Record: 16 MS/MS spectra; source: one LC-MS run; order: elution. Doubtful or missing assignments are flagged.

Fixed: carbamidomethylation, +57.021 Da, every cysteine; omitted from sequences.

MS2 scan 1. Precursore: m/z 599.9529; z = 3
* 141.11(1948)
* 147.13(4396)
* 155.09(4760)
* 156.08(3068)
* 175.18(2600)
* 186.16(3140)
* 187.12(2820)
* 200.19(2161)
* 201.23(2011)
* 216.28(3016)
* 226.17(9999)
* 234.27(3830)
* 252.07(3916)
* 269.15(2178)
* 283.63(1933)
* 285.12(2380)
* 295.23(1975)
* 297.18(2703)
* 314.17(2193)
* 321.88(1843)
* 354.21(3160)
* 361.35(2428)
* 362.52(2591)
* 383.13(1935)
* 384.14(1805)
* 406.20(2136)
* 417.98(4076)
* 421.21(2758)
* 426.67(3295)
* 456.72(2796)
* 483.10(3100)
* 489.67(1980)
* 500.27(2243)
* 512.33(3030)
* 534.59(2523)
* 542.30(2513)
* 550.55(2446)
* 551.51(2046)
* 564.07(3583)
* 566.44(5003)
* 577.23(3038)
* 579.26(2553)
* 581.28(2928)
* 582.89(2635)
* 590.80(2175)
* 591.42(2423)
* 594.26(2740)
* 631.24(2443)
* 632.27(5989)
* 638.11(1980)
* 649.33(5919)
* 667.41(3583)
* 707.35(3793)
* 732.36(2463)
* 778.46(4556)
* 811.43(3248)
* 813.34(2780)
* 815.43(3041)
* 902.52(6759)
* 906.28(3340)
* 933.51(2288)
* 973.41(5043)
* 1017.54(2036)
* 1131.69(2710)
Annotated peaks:
y1 147.13
b2 252.07
y6++ 354.21
b8++ 383.13
y3 or b4-H2O 406.20
y10++ 566.44
b6-NH3 579.26
precursor-H2O+++ 594.26
b7-H2O 649.33
b7 667.41
y6 707.35
y7 778.46
y8 906.28
y10 1131.69
Matches: {"NHTAATAPQQAGEDMKK": 0.98}
Modifications: none
Calculated monoisotopic mass: 1796.8475 Da
Backbone bonds with an ion: 7 of 16
Order taken from the database: N1-H2, T3-A7, G12-K16

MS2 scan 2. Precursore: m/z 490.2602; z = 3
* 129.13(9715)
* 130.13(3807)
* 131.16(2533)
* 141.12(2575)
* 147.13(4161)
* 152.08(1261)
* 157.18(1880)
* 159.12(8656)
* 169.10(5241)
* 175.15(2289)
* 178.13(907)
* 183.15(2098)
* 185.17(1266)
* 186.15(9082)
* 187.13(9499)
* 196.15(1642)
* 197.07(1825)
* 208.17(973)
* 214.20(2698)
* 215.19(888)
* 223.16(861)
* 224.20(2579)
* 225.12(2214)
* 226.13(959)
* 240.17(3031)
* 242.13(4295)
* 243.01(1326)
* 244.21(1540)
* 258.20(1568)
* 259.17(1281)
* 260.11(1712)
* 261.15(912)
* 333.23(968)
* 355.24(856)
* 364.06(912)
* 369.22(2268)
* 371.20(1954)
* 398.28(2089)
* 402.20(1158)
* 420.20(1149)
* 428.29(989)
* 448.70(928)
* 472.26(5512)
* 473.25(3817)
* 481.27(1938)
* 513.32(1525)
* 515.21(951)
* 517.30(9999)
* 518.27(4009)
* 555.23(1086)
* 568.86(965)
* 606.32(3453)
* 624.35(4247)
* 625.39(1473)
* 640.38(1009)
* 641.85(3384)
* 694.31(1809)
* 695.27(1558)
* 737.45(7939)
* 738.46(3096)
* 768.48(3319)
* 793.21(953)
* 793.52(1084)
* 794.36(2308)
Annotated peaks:
y1-H2O 129.13
y1 147.13
a2 159.12
b2-H2O 169.10
b2 187.13
y2-H2O 242.13
b3 258.20
y2 260.11
y9++ 513.32
y5 515.21
b6-H2O 555.23
y11++ 606.32
y12++ 641.85
y7 768.48
Matches: {"DAAGEEKPRPSALK": 0.95}
Modifications: none
Calculated monoisotopic mass: 1467.7682 Da
Backbone bonds with an ion: 7 of 13
Order taken from the database: D1-A2, G4-E5, E6-K7, P8-R9, P10-A12

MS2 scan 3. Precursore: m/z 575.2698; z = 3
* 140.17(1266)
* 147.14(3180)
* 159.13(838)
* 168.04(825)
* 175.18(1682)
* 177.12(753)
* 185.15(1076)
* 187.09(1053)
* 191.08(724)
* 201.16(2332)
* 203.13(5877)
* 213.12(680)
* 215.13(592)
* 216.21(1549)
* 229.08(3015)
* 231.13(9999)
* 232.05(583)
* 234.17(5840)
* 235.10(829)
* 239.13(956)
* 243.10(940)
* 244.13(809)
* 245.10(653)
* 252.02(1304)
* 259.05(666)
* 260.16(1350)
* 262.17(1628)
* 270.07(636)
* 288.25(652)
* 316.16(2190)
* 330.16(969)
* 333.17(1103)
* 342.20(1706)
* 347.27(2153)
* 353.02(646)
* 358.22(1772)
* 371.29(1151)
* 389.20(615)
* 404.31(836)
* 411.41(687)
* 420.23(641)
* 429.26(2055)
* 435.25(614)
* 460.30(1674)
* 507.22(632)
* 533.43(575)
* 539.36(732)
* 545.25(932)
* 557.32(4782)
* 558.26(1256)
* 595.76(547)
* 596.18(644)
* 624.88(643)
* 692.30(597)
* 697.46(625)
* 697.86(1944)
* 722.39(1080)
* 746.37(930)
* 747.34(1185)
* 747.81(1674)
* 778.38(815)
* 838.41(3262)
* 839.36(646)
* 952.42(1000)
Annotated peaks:
y1 147.14
a2 203.13
b2-H2O 213.12
b2 231.13
y2 262.17
y3-NH3 316.16
b3 330.16
y3 333.17
y7++ 371.29
y4 404.31
y5 533.43
y10++ 545.25
y11++ 595.76
y13++ 697.86
y14++ 747.81
y8 838.41
y8 isotope 839.36
y9 952.42
Matches: {"TEVGFTHNPHAEAADK": 0.99}
Modifications: none
Calculated monoisotopic mass: 1722.7962 Da
Backbone bonds with an ion: 12 of 15
Order taken from the database: T1-E2, G4-F5, H10-A11

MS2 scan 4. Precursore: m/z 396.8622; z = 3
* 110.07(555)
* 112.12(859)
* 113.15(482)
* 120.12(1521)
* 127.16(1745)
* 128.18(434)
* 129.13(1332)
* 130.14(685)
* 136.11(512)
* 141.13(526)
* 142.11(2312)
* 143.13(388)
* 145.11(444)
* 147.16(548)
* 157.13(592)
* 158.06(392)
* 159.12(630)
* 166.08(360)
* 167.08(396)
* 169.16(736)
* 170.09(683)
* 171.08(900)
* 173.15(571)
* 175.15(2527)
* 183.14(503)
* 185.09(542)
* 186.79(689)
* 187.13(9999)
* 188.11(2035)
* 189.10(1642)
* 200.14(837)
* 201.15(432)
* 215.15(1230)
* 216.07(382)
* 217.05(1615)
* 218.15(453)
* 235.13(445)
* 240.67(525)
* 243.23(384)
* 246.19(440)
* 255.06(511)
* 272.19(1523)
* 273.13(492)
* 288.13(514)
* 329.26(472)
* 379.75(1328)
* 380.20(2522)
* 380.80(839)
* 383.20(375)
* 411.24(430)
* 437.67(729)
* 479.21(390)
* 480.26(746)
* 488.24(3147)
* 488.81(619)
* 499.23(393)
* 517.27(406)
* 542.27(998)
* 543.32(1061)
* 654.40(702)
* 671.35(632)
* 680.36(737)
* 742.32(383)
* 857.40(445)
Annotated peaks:
b2 129.13
y1 175.15
b5++ 215.15
y2 288.13
b6 542.27
Matches: {"AGGENLQACLR": 0.65}

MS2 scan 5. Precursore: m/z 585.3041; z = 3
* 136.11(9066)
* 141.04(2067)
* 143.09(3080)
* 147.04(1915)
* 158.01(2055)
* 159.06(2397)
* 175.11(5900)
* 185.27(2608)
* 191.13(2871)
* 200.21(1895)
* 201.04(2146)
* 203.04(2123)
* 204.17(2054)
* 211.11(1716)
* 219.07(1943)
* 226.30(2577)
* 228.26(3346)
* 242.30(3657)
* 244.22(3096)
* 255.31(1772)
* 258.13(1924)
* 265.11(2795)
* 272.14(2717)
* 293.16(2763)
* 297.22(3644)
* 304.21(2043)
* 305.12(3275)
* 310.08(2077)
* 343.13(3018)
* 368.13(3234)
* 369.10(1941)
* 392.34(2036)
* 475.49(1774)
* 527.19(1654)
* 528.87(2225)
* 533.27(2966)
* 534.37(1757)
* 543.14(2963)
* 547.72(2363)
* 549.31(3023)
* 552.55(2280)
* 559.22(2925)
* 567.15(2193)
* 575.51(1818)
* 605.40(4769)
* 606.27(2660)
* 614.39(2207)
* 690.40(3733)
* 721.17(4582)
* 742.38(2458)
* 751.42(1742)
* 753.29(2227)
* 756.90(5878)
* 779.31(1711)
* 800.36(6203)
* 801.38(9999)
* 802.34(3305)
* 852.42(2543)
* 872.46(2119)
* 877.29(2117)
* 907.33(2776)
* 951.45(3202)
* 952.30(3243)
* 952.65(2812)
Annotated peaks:
y1 147.04
b2 242.30
b5++ 272.14
y3 305.12
y4 392.34
y11++ 527.19
b5 543.14
y17+++ 547.72
b11++ 575.51
y7 605.40
y15++ 721.17
y8 742.38
y16++ 756.90
y10 952.30
Matches: {"LKADDGTTPLHAAASTGK": 0.99}
Modifications: none
Calculated monoisotopic mass: 1752.9006 Da
Backbone bonds with an ion: 11 of 17
Order taken from the database: G6-T7, P9-L10, T16-G17

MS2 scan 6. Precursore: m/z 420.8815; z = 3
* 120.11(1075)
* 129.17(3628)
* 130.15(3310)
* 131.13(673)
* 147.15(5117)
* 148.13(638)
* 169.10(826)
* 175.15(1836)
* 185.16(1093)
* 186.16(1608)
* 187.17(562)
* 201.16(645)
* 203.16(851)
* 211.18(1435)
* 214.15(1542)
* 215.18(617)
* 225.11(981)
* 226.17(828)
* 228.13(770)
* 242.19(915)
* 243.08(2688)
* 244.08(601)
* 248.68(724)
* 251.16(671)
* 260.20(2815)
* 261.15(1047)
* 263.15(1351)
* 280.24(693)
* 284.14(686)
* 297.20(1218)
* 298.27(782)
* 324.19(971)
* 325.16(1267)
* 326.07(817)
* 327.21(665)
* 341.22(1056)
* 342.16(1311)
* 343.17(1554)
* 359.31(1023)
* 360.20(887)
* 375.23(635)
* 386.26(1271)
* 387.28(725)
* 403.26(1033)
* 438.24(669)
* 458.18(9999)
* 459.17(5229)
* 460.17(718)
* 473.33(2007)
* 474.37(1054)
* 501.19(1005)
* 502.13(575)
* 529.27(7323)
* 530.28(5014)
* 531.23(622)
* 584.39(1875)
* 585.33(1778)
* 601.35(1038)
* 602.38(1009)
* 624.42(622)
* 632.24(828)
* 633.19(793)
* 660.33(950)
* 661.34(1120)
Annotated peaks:
y1-H2O 129.17
y1 147.15
b2 228.13
y2-H2O 242.19
y2 260.20
b3-H2O 325.16
y3-H2O 341.22
b3 343.17
y3 359.31
b4 458.18
y4 473.33
b9++ 501.19
b5 529.27
y5-NH3 584.39
y5 601.35
b6 660.33
Matches: {"ARDDAMQNVLK": 0.99}
Modifications: none
Calculated monoisotopic mass: 1259.6292 Da
Backbone bonds with an ion: 9 of 10
Order taken from the database: A1-R2

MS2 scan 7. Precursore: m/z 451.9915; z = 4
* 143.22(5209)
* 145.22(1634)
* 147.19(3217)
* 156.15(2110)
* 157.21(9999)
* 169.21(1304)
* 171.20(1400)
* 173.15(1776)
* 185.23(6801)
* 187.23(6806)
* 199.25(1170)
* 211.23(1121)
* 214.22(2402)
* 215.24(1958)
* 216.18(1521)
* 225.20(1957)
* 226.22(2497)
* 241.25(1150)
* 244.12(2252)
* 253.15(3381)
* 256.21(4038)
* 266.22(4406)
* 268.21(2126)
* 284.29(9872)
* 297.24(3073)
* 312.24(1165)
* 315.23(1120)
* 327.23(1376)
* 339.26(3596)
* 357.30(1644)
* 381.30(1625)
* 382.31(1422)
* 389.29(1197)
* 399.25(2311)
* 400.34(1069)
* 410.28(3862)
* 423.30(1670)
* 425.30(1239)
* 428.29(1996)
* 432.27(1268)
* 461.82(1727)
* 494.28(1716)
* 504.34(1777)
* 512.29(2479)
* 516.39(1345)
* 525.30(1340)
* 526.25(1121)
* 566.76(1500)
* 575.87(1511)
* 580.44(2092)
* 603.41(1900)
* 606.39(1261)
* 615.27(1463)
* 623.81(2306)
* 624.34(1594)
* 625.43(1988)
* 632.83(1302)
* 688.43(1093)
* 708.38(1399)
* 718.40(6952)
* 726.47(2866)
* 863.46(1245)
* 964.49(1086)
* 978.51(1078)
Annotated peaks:
y1 147.19
a2 157.21
b2 185.23
b3 256.21
y2-H2O 266.22
y2 284.29
b4 327.23
y3 399.25
b5-H2O 410.28
b5 428.29
y4-H2O 494.28
y4 512.29
y9++ 525.30
y10++ 575.87
y5 625.43
y11++ 632.83
y6 726.47
y7 863.46
y8 978.51
Matches: {"LAAATLNTADHTIIDHK": 0.99}
Modifications: none
Calculated monoisotopic mass: 1803.9479 Da
Backbone bonds with an ion: 15 of 16
Order taken from the database: L1-A2

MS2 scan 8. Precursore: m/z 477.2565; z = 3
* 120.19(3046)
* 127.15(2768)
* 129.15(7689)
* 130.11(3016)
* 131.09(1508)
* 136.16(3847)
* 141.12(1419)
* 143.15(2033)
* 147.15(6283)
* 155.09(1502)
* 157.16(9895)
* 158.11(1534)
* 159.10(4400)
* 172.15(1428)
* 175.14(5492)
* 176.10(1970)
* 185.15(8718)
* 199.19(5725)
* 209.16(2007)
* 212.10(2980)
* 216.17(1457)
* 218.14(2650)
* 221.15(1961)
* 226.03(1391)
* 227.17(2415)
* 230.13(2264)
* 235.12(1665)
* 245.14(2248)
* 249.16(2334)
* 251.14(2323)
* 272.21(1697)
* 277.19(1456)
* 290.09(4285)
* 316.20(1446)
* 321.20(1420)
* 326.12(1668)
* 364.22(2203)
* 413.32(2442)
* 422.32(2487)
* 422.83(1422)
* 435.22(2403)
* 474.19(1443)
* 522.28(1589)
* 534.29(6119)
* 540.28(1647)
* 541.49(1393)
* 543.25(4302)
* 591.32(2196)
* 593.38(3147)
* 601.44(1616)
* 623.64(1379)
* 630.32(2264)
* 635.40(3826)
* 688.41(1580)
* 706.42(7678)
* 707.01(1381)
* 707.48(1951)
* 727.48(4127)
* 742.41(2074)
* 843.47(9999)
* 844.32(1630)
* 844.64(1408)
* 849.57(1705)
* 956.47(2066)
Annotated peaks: nothing assigned
Matches: unassigned

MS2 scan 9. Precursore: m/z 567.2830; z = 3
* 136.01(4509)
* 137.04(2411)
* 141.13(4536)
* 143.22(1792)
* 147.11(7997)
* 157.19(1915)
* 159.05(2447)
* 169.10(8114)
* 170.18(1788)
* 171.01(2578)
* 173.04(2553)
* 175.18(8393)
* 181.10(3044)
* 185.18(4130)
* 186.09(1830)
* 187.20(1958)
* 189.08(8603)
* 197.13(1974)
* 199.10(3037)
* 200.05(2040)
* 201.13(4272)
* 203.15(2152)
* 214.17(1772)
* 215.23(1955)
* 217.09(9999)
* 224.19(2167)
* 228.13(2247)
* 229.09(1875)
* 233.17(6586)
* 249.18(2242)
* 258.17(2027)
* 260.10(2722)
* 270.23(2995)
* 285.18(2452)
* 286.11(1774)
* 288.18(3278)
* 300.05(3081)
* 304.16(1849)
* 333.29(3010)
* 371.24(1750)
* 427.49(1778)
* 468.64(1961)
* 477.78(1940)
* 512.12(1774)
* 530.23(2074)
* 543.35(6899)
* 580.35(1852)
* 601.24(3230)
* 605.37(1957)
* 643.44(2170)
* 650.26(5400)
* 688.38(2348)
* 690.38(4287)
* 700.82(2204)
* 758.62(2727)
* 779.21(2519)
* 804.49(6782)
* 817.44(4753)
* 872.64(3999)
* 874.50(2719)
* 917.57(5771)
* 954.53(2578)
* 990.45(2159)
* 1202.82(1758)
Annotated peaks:
y1 147.11
y3++ 159.05
a2 201.13
y2 260.10
b3 300.05
y9++ 477.78
y6 601.24
y12++ 650.26
y13++ 700.82
y8 817.44
y9 954.53
Matches: {"MPATPTFHTDGNLGLK": 0.99}
Modifications: none
Calculated monoisotopic mass: 1698.8399 Da
Backbone bonds with an ion: 8 of 15
Order taken from the database: M1-A3, P5-F7, T9-D10, G11-L13

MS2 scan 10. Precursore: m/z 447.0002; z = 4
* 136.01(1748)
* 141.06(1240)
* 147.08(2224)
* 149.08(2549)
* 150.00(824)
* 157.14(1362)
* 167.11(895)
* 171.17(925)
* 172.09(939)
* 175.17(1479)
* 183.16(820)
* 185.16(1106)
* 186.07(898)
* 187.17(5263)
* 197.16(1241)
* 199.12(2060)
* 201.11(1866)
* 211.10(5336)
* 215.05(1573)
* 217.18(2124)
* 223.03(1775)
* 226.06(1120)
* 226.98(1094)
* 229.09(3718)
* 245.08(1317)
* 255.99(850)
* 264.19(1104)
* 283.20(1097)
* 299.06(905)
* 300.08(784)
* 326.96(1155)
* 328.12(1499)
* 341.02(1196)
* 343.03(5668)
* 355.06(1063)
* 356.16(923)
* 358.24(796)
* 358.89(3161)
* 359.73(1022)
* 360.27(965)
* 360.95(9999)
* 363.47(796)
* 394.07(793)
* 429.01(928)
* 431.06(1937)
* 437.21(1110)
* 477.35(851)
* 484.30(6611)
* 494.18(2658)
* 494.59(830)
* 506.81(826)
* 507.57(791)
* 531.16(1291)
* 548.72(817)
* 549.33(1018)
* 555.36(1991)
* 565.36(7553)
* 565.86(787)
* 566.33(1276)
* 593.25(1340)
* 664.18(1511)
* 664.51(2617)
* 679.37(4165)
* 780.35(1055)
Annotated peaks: nothing assigned
Matches: no peptide assigned

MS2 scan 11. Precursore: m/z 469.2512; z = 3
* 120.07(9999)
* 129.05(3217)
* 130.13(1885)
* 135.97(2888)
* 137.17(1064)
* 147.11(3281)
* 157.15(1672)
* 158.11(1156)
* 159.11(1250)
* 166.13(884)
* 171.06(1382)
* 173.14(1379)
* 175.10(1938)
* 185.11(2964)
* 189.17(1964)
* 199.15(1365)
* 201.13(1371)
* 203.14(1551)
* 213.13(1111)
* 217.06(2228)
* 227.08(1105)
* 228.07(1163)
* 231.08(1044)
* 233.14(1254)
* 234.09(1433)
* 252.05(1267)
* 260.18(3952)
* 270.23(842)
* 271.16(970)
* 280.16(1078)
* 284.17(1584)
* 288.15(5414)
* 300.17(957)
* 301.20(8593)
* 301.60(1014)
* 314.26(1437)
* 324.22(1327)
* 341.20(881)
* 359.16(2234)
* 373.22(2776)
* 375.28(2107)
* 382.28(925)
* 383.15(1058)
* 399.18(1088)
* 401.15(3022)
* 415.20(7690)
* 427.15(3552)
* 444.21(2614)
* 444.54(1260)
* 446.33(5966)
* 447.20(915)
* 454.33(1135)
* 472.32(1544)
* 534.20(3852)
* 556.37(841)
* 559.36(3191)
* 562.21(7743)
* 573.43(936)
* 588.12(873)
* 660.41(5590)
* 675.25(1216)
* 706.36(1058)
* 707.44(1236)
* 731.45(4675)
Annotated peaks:
immonium F 120.07
y1-H2O 129.05
y1 147.11
y2 260.18
b2 301.20
y3 373.22
b3 415.20
y5-NH3 556.37
b4 562.21
y5 573.43
y6 660.41
b5 675.25
y7 731.45
Matches: {"YHNFLASEALIK": 0.99}
Modifications: none
Calculated monoisotopic mass: 1404.7402 Da
Backbone bonds with an ion: 9 of 11
Order taken from the database: Y1-H2, E8-A9

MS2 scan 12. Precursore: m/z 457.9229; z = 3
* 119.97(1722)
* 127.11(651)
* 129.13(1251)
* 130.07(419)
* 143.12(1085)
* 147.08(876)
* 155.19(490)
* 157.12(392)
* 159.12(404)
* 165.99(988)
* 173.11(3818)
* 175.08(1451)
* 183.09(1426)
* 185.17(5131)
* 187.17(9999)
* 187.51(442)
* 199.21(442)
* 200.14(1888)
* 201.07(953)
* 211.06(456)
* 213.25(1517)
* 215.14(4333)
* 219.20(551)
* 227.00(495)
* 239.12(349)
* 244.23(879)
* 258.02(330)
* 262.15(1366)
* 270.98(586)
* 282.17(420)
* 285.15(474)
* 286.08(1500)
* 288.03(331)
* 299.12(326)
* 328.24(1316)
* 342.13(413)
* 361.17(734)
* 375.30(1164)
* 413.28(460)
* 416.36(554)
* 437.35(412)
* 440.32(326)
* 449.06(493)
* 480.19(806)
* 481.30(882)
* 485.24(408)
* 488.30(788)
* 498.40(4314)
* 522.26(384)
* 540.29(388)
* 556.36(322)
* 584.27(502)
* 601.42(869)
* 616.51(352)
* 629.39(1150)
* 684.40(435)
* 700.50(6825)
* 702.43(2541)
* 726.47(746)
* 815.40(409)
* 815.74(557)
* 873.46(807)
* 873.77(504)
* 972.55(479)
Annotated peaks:
immonium F 119.97
y1-H2O 129.13
y1 147.08
b2-NH3 183.09
b2 200.14
b3-NH3 282.17
b3 299.12
y3 361.17
y7++ 437.35
y4-H2O 480.19
b5-H2O or y4-NH3 481.30
y4 498.40
b6-NH3 629.39
y6 726.47
y7 873.46
y8 972.55
Matches: {"AQVTVFDLHTLK": 0.99}
Modifications: none
Calculated monoisotopic mass: 1370.7558 Da
Backbone bonds with an ion: 8 of 11
Order taken from the database: A1-Q2, D7-L8, T10-L11

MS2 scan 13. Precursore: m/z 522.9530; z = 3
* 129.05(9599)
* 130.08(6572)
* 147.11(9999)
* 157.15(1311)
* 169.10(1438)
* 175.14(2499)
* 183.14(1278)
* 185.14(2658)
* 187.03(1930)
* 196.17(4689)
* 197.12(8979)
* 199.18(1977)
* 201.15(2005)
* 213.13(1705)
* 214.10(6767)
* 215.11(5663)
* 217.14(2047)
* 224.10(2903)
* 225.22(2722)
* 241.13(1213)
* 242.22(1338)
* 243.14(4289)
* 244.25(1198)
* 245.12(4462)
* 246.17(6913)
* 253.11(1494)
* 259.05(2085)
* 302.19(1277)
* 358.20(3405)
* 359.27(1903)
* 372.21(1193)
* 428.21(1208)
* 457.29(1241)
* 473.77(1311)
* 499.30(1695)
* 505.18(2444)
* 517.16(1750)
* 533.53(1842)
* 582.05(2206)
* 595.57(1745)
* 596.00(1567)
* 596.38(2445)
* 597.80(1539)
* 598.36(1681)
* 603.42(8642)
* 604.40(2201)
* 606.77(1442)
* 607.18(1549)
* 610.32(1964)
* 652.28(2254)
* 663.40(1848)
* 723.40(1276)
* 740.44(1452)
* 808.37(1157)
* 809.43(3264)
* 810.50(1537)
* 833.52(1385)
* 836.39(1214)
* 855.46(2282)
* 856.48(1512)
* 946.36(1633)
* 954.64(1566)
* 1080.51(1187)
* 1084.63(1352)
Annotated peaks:
y1-H2O 129.05
y1 147.11
a2 214.10
b2-H2O 224.10
b2 242.22
y2 246.17
y5++ 302.19
y7++ 428.21
b8-H2O++ 473.77
precursor-H2O+++ 517.16
y5 603.42
y5 isotope 604.40
y10++ 607.18
y11++ 663.40
y6 740.44
y7 855.46
y7 isotope 856.48
y8 954.64
Matches: {"QLLEEVDHPFIVK": 0.99}
Modifications: none
Calculated monoisotopic mass: 1565.8453 Da
Backbone bonds with an ion: 8 of 12
Order taken from the database: Q1-L2, P9-I11

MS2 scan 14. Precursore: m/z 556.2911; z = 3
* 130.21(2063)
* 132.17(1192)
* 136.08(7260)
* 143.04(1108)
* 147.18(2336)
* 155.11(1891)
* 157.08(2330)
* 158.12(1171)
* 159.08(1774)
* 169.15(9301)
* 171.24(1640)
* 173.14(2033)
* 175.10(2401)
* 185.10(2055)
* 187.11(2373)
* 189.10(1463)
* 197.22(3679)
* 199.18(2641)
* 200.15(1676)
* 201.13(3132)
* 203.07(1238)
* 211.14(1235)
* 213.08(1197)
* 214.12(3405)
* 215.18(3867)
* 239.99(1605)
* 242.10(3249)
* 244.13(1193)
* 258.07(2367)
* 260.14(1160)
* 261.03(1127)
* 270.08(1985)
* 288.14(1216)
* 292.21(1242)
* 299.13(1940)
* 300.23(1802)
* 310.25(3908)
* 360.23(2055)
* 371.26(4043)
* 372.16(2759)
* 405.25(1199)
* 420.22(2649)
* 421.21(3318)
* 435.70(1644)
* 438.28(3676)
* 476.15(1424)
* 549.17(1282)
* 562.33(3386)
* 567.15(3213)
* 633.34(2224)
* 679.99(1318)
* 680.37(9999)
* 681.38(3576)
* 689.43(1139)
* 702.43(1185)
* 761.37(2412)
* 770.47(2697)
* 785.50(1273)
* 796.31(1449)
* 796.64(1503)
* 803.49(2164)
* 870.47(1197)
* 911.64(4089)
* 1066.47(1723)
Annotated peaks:
immonium Y 136.08
y1 147.18
a2 214.12
b2 242.10
y2-H2O 292.21
y2 310.25
b4-H2O or y3-H2O 420.22
b4-NH3 or y3-NH3 421.21
y3 or b4 438.28
y4 567.15
y5 680.37
y5 isotope 681.38
b7 803.49
y9 1066.47
Matches: {"QIPVYSDAILEQYK": 0.99}
Modifications: none
Calculated monoisotopic mass: 1665.8614 Da
Backbone bonds with an ion: 7 of 13
Order taken from the database: Q1-I2, P3-Y5, S6-D7, A8-I9, E11-Q12

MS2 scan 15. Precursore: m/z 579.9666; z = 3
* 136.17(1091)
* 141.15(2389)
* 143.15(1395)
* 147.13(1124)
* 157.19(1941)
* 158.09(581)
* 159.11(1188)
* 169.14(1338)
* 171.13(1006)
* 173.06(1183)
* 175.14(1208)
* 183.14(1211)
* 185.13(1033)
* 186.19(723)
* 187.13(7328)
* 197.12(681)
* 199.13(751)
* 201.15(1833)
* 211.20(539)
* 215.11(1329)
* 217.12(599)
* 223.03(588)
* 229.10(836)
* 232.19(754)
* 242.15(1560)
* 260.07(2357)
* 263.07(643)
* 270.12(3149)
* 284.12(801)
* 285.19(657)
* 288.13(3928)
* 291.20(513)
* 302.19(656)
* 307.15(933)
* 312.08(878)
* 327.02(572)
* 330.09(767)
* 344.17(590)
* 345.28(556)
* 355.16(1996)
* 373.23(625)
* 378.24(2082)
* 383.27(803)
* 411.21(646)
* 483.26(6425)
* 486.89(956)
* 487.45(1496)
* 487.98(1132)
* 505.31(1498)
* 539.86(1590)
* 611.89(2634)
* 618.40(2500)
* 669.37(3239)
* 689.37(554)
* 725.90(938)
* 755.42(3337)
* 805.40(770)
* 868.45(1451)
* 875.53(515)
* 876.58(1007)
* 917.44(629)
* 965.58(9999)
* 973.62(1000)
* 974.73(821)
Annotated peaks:
y1-H2O 157.19
a2 159.11
b2-H2O 169.14
y1 175.14
b2 187.13
y2-NH3 215.11
y2 232.19
a3 260.07
b3-H2O 270.12
b3 288.13
a4 373.23
y6++ or b8-H2O++ 378.24
b4-H2O 383.27
y8++ 483.26
y4 505.31
y9++ 539.86
y11++ 611.89
y5 618.40
y12++ 669.37
y13++ 725.90
y6 755.42
y7 868.45
y8 965.58
Matches: {"ADTLDGSLPLHLCIGR": 0.99}
Modifications: only the fixed ones
Calculated monoisotopic mass: 1736.8880 Da
Backbone bonds with an ion: 12 of 15
Order taken from the database: A1-D2, G6-S7, C13-I14

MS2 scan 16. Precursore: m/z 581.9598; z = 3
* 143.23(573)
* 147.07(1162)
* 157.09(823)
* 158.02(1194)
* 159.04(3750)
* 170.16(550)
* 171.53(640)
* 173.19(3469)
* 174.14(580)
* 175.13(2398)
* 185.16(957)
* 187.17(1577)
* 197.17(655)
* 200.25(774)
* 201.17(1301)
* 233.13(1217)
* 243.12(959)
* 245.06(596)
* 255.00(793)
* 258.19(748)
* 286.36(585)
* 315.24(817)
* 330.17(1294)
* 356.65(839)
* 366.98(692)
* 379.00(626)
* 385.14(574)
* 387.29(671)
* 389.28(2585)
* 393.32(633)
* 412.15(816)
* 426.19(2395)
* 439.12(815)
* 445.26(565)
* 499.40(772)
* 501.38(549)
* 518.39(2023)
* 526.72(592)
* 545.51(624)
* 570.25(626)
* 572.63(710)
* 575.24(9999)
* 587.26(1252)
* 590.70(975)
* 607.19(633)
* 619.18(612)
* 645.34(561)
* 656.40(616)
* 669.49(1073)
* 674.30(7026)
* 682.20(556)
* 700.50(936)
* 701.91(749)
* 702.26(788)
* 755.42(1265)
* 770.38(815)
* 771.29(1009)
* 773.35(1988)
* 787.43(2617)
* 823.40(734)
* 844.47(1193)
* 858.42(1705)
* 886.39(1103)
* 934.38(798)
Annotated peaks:
y1-H2O 157.09
y1-NH3 or b3++ 158.02
a2 159.04
y1 175.13
b2 187.17
b3 315.24
y3 389.28
b4-H2O 426.19
y4 518.39
b10-H2O++ 526.72
y5 575.24
y6-H2O 656.40
b13-H2O++ 669.49
y6 674.30
b6 702.26
b7-H2O 755.42
y7-NH3 or y14-H2O++ 770.38
b7 773.35
y7 787.43
y8 858.42
b8 886.39
Matches: {"SVQEEEALAIVGEVDR": 0.99}
Modifications: none
Calculated monoisotopic mass: 1742.8687 Da
Backbone bonds with an ion: 11 of 15
Order taken from the database: S1-V2, V14-D15

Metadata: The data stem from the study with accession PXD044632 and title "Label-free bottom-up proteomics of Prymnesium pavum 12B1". Organism(s): Prymnesium parvum. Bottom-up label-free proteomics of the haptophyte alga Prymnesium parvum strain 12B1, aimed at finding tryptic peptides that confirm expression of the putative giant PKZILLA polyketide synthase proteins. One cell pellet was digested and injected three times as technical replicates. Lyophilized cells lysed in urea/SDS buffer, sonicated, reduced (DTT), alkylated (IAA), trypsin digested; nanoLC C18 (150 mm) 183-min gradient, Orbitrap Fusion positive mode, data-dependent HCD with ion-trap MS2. Recorded for this sample: strain: 12B1; material: lyophilized cell pellet; extract: tryptic peptides (urea/SDS lysate). Digested with trypsin. Run on Orbitrap Fusion, fragmented with HCD. Fragment tolerance: 0.5 m/z.